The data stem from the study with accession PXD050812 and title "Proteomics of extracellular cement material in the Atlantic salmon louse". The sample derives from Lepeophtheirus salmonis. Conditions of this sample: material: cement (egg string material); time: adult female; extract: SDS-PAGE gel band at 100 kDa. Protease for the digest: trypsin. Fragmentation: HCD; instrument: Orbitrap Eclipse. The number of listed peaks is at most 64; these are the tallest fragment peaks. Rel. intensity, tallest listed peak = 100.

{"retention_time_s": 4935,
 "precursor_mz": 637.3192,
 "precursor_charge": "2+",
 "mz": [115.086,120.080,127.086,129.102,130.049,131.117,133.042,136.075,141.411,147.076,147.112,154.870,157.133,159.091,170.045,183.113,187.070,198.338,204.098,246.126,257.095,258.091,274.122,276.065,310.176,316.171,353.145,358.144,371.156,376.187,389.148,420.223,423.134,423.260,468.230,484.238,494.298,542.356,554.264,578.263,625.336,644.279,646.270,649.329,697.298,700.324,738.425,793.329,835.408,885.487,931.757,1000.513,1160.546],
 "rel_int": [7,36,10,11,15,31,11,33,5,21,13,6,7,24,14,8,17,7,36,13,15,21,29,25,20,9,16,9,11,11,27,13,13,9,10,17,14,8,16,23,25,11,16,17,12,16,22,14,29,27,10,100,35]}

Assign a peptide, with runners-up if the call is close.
{"LC[Carbamidomethyl]DFIMALYK": 0.99}

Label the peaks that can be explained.
m/z 147.11: y1
m/z 310.18: y2
m/z 423.26: y3
m/z 494.30: y4
m/z 625.34: y5
m/z 738.43: y6
m/z 885.49: y7
m/z 1000.51: y8
m/z 1160.55: y9
m/z 274.12: b2
m/z 389.15: b3
m/z 129.10: y1-H2O
m/z 246.13: a2
m/z 276.07: C[Carbamidomethyl]D internal
m/z 316.17: IMA internal
m/z 376.19: DFI internal
m/z 423.13: C[Carbamidomethyl]DF internal
m/z 120.08: imm(F)
m/z 133.04: imm(C(cam))
m/z 136.08: imm(Y)